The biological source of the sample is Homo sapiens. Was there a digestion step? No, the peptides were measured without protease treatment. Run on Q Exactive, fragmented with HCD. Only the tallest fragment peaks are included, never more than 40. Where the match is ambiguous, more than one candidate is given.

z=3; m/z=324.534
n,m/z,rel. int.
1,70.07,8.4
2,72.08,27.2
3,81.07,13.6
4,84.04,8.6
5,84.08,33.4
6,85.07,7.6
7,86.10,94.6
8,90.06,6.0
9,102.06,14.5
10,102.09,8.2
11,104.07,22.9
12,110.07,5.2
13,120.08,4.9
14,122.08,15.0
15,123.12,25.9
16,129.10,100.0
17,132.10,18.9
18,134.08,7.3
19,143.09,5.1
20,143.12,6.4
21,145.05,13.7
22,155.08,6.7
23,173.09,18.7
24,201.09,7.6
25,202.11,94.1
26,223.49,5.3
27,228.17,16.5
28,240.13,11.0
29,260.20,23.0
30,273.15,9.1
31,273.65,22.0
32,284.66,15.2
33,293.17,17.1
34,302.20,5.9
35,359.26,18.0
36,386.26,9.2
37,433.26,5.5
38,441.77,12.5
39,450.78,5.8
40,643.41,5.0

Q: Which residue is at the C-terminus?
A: L/I, that is, leucine or isoleucine.

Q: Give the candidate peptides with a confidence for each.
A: AEKNGLVKI (99%)

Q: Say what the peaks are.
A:
132.10,y1 +I
260.20,y2 +K
359.26,y3 +V
643.41,y6 +NGL
386.26,y7 2+ +K
450.78,y8 2+ +E
201.09,b2 +AE
441.77,y8-H2O 2+
173.09,a2
72.08,immonium V
84.04,immonium E-H2O
84.08,immonium K-NH3
86.10,immonium L/I
102.06,immonium E